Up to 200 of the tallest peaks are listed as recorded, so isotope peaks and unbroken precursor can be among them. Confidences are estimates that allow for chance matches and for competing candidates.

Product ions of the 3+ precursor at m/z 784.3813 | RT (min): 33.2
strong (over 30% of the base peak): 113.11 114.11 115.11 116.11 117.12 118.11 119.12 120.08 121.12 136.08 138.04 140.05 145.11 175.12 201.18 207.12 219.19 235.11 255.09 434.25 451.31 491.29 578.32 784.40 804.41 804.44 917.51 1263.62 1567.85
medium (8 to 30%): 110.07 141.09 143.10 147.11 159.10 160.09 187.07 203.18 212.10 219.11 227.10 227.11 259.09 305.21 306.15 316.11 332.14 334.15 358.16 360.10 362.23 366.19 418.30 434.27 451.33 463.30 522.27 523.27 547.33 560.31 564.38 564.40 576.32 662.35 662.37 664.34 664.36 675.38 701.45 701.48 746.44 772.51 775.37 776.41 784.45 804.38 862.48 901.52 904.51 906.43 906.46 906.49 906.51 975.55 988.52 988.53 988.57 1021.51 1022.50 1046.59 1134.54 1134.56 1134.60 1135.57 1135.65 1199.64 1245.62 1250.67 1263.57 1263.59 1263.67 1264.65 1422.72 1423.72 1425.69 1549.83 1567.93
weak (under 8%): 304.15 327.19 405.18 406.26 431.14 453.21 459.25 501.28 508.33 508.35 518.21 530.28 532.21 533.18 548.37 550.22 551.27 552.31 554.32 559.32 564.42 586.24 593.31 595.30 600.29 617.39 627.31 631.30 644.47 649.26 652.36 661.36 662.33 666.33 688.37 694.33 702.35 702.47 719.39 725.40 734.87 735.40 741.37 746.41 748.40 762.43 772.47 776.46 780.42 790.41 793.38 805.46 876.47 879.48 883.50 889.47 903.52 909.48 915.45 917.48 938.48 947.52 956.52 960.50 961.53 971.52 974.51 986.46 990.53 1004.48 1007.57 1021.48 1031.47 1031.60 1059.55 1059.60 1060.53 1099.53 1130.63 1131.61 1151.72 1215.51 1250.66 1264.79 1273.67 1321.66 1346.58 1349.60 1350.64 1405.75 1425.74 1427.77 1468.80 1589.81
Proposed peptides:
#1 YAADEDAFFADYAEAHLK(itraq8)	toss-up, 45%
Measured neutral mass: 2350.122 Da
Fragment ions: 110.07 is immonium H | 113.11 is tag reporter | 114.11 is tag reporter | 115.11 is tag reporter | 116.11 is tag reporter | 117.12 is tag reporter | 118.11 is tag reporter | 119.12 is tag reporter | 121.12 is tag reporter | 136.08 is immonium Y | 207.12 is a(2)+ | 235.11 is b(2)+ | 306.15 is b(3)+ | 451.31 is y(1)+ | 532.21 is b(5)-H2O+ | 550.22 is b(5)+ | 559.32 is y(7)-H2O++ | 564.40 is y(2)+ | 652.36 is y(9)-H2O++ | 661.36 is y(9)++ | 772.51 is y(4)+ | 901.52 is y(5)+ | 1135.65 is y(7)+ | 1250.67 is y(8)+ | 1468.80 is y(10)+

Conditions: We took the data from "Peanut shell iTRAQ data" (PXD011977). This one is from Arachis hypogaea. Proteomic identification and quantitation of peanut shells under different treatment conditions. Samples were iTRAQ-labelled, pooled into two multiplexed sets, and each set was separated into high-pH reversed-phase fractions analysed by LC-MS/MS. Conditions of this sample: run type: fraction series; material: shell; extract: high-pH reversed-phase peptide fraction; itraq channels: mixed treatment conditions. Cleaved with trypsin. Data acquired on TripleTOF 5600.